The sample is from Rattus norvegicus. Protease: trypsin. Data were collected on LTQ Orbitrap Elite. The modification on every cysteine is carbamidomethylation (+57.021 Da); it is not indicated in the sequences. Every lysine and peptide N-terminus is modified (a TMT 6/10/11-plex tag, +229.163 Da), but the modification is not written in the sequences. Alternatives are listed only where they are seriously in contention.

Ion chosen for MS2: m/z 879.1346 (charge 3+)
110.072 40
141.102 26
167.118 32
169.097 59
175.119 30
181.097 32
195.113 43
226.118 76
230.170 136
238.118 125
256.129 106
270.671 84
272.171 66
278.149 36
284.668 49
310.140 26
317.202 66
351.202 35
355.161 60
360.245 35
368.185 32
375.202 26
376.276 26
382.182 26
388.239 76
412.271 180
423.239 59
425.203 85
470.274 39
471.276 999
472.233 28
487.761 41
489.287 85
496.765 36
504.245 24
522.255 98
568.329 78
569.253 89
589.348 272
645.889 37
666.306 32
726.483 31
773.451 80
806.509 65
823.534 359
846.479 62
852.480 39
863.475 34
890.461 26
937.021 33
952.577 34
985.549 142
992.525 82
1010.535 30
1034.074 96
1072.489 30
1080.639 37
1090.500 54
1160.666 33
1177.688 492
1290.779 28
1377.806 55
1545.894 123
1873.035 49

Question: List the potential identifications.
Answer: SAT[Phospho]PPPTEPASLPQEPPKPR, 99%

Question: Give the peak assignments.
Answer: 141.102 [internal-PA-CO], 167.118 [internal-PP-CO], 169.097 [internal-PA], 175.119 [y(1)], 195.113 [internal-PP], 226.118 [internal-PQ], 230.170 [cleaved tag], 238.118 [internal-PAS-H2O], 256.129 [internal-PAS], 272.171 [y(2)], 317.202 [b(1)], 355.161 [internal-PQE], 360.245 [a(2)], 388.239 [b(2)], 412.271 [y(5)++], 425.203 [internal-PPTE], 471.276 [b(3)-H3PO4], 522.255 [internal-PPPTE], 568.329 [b(4)-H3PO4], 569.253 [b(3)], 589.348 [y(8)++], 645.889 [y(9)++], 666.306 [b(4)], 726.483 [y(4)], 773.451 [y(12)++], 806.509 [y(5)-NH3], 823.534 [y(5)], 846.479 [prec-H3PO4+++], 863.475 [b(7)-H3PO4], 937.021 [y(15)++], 952.577 [y(6)], 985.549 [y(16)++], 992.525 [b(8)-H3PO4], 1034.074 [y(17)++], 1072.489 [b(8)-H2O], 1080.639 [y(7)], 1090.500 [b(8)], 1160.666 [y(8)-NH3], 1177.688 [y(8)], 1290.779 [y(9)], 1377.806 [y(10)], 1545.894 [y(12)], 1873.035 [y(15)]